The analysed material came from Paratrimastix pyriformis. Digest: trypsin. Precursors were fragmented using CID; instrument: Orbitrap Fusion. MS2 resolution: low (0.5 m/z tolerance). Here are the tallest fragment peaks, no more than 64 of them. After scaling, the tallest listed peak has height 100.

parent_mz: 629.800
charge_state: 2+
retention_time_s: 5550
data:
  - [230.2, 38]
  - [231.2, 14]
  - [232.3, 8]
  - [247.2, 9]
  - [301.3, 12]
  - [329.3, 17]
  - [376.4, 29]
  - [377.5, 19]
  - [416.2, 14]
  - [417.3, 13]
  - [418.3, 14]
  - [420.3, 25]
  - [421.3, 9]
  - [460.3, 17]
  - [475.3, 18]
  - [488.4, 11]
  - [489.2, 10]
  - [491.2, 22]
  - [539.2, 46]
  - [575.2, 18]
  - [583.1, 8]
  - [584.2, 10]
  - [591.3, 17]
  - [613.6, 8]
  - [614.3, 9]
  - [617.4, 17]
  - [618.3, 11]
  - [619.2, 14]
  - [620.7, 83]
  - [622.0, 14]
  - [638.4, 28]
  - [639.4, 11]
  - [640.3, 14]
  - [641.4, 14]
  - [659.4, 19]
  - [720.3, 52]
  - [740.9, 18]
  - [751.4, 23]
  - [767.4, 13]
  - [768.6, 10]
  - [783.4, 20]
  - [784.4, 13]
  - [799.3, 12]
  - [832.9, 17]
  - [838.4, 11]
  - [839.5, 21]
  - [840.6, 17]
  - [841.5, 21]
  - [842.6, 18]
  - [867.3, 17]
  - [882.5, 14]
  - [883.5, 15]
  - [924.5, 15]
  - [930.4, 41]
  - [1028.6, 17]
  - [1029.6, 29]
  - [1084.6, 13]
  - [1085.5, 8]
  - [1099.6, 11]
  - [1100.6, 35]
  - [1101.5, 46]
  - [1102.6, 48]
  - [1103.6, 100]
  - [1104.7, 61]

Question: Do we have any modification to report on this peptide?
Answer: Yes, the peptide has a TMT 6/10/11-plex tag on the N-terminus and carbamidomethylation on C7.

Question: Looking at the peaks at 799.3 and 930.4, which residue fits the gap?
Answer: Taking the difference yields 131.1, in agreement with methionine (M), residue mass 131.0.

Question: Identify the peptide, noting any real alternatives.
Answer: {"[+229.1629]-VMMEFGC[+57.0215]R": 0.99}

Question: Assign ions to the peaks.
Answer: {"301.3": "a1", "329.3": "b1", "460.3": "b2", "539.2": "y4", "591.3": "b3", "620.7": "prec-18(2+)", "720.3": "b4", "799.3": "y6", "867.3": "b5", "924.5": "b6", "930.4": "y7", "1084.6": "b7", "1085.5": "b7 13C"}

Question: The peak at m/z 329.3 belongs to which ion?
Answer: Ion: b1. m/z: 329.3. Corresponds to the first residue (V), charge 1+.